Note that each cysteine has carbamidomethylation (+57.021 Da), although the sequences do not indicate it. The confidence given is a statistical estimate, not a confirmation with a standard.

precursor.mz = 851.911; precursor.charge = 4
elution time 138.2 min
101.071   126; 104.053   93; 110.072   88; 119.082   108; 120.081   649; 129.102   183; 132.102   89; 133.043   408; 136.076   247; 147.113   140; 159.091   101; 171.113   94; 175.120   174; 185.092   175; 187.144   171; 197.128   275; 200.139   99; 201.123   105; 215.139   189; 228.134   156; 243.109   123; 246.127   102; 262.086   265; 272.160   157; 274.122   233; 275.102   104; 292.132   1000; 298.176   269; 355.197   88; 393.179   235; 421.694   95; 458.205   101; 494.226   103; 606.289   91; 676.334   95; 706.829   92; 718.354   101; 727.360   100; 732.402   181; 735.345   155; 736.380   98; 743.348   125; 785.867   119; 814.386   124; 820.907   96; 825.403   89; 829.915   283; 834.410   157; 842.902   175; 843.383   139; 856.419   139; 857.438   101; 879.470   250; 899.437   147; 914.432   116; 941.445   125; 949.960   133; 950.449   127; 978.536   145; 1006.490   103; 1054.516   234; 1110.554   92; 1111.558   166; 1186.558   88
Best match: NQMNGTLTAVESFLTINTGPEGLCIHDGTWK
Confidence: 90%
Other contenders: none
Modified residues: only the fixed ones
Calculated monoisotopic mass: 3403.6177 Da
Intensity explained: 35%
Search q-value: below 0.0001
Protein's organism: Mus musculus
Neutral mass: 3403.615 Da
Assignments:
101.071   126 (Q immonium); 104.053   93 (M immonium); 110.072   88 (H immonium); 119.082   108 (?); 120.081   649 (F immonium); 129.102   183 (y1-H2O); 132.102   89 (?); 133.043   408 (C(cam) immonium); 136.076   247 (?); 147.113   140 (y1); 159.091   101 (W immonium); 171.113   94 (?); 175.120   174 (?); 185.092   175 (?); 187.144   171 (?); 197.128   275 (?); 200.139   99 (?); 201.123   105 (?); 215.139   189 (?); 228.134   156 (?); 243.109   123 (b2); 246.127   102 (?); 262.086   265 (?); 272.160   157 (int(GTL)); 274.122   233 (?); 275.102   104 (?); 292.132   1000 (?); 298.176   269 (?); 355.197   88 (?); 393.179   235 (?); 421.694   95 (?); 458.205   101 (?); 494.226   103 (?); 606.289   91 (y5); 676.334   95 (?); 706.829   92 (y12^2+); 718.354   101 (?); 727.360   100 (?); 732.402   181 (?); 735.345   155 (y13^2+); 736.380   98 (?); 743.348   125 (y6); 785.867   119 (y14^2+); 814.386   124 (?); 820.907   96 (?); 825.403   89 (y22^3+); 829.915   283 (?); 834.410   157 (?); 842.902   175 (y15^2+); 843.383   139 (b8-NH3); 856.419   139 (y7); 857.438   101 (?); 879.470   250 (?); 899.437   147 (y16^2+); 914.432   116 (?); 941.445   125 (y17-NH3^2+); 949.960   133 (y17^2+); 950.449   127 (?); 978.536   145 (?); 1006.490   103 (y18^2+); 1054.516   234 (?); 1110.554   92 (?); 1111.558   166 (?); 1186.558   88 (y10)

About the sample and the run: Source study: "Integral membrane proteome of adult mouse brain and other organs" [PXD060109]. Organism of origin: Mus musculus. Recorded for this sample: genotype: wild type; material: forebrain; extract: integral membrane fraction (carbonate-extracted); time: adult. Digestion enzyme: trypsin.